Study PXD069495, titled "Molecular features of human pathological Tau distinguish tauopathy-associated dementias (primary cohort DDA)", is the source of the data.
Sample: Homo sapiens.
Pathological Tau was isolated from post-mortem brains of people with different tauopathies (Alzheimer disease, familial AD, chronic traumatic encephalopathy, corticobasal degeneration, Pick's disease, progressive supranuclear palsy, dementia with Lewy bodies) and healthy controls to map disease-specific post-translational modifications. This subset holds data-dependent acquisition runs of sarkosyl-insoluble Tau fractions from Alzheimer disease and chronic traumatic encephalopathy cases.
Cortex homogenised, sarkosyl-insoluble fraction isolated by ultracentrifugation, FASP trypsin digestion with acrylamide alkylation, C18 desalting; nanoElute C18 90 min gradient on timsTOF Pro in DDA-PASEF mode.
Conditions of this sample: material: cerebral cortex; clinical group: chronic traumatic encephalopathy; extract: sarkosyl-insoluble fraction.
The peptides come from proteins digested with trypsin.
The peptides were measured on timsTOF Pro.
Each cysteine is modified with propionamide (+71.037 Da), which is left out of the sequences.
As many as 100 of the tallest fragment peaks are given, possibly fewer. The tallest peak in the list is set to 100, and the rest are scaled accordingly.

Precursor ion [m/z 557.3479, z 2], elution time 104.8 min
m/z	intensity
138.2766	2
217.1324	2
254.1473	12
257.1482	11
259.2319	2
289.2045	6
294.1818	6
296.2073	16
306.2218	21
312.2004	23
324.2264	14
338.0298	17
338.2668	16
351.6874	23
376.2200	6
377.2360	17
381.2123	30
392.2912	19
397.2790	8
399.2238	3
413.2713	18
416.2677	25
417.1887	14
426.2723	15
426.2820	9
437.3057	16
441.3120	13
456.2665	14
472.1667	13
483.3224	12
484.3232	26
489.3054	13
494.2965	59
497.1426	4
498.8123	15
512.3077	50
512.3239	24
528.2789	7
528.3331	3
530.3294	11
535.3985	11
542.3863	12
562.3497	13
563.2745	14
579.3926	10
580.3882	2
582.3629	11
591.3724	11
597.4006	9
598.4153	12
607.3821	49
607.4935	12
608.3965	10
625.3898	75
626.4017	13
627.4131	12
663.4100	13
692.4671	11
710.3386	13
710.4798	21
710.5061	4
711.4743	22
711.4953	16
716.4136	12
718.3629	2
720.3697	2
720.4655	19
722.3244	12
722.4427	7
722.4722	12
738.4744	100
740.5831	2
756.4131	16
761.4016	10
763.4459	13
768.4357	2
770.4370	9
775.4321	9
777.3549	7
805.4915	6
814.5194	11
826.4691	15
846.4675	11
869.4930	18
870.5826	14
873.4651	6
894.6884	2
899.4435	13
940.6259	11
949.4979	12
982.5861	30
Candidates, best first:
#1 LPLTSLLPFL (fairly high)
Elemental formula: C56H92N10O13 | Cleavages seen: 5 of 9 | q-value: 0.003 | Species: Homo sapiens
Assigned peaks: 324.2264 (b_3), 376.2200 (y_3), 399.2238 (int. PLTS), 489.3054 (y_4), 494.2965 (b_5-18), 512.3077 (b_5), 607.3821 (b_6-18), 625.3898 (b_6), 710.4798 (a_7), 720.4655 (b_7-18), 738.4744 (b_7), 982.5861 (b_9)